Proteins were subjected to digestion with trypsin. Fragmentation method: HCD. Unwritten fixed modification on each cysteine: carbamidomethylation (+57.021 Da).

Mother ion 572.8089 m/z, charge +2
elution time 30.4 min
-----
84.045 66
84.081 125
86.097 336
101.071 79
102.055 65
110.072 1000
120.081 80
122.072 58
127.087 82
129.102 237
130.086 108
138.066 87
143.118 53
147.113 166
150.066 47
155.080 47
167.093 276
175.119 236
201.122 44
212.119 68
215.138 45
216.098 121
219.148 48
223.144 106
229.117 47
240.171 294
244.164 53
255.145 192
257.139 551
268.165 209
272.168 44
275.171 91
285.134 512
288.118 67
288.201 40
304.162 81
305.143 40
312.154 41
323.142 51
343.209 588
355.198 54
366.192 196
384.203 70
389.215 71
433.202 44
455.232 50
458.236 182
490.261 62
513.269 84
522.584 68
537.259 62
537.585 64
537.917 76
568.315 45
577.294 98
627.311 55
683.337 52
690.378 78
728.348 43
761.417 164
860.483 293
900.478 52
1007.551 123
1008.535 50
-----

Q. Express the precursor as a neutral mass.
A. Result 1143.603 Da; calc: (m/z − 1.00728) × 2.

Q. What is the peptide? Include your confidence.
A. HFVALSTNAGK 99%

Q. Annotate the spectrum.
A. H immonium = 110.072; a2 = 257.139; b2 = 285.134; L/I immonium = 86.097; y9 = 860.483; y1-H2O = 129.102; b3-H2O = 366.192; y1 = 147.113; y8 = 761.417; K-NH3 immonium = 84.081; y10 = 1007.551; int. TN = 216.098; y1-NH3 = 130.086; y6 = 577.294; y3 = 275.171; F immonium = 120.081; y7 = 690.378; y4 = 389.215; b3 = 384.203; y5 = 490.261; int. LS = 201.122

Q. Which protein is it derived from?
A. Glucose-6-phosphate isomerase (LOC103514039, A0A1S3DAU5, Diaphorina citri), residues 249 to 259.

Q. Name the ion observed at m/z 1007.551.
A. Ion y10 is the peak at m/z 1007.551: the last 10 residues (FVALSTNAGK), charge 1+.

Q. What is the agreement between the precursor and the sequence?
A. The calculated m/z equals 572.8091; accordingly, the error equals -0.4 ppm.